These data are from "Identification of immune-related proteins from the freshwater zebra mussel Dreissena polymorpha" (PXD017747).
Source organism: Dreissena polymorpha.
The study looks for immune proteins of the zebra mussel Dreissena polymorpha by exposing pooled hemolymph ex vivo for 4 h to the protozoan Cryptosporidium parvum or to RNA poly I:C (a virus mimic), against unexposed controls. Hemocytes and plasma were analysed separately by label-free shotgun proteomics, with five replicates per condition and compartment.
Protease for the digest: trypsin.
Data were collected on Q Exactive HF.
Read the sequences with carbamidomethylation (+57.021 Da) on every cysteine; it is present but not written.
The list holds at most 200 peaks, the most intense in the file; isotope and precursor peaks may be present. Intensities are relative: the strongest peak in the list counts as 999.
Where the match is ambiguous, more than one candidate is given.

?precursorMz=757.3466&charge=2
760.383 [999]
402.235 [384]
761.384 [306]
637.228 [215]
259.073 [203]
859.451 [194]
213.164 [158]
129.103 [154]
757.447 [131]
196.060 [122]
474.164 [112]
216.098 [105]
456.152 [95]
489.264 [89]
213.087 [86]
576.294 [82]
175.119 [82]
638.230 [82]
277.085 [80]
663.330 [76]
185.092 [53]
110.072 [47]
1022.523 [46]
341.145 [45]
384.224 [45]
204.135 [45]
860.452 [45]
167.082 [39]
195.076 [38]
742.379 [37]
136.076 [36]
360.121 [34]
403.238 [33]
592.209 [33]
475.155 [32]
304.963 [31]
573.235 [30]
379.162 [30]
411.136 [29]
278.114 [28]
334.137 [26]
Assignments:
- y2, 204.14
- y4, 402.24
- y5, 489.26
- y6, 576.29
- y7, 663.33
- y8, 760.38
- y9, 859.45
- y10, 1022.52
- b2, 277.09
- y1-H2O, 129.10
- y4-H2O, 384.22
- y8-H2O, 742.38
- b2-CH4SO, 213.09
- b2-H2O, 259.07
- b3-H2O, 360.12
- b4-H2O, 474.16
- b4-NH3, 475.16
- b5-H2O, 637.23
- int. PS-H2O, 167.08
- int. PS, 185.09
- int. TN, 216.10
- int. NY, 278.11
- int. TNY, 379.16
- imm Y, 136.08
- y4 M+1, 403.24
- b5-H2O M+1, 638.23
- y8 M+1, 761.38
- y9 M+1, 860.45
Possible sequences:
1. EM[Oxidation]TNYVPSSSPTGK, probability 99%
PTMs: oxidation on M2
Precursor mass error: +1.3 ppm
Protein: HMG box domain-containing protein (DPMN_112028, A0A9D4QPJ6)
Residues: 73-86
Observed mass: 1512.679 Da
Stretches of unproven order: E1-M2, T3-N4, P11-T12, G13-K14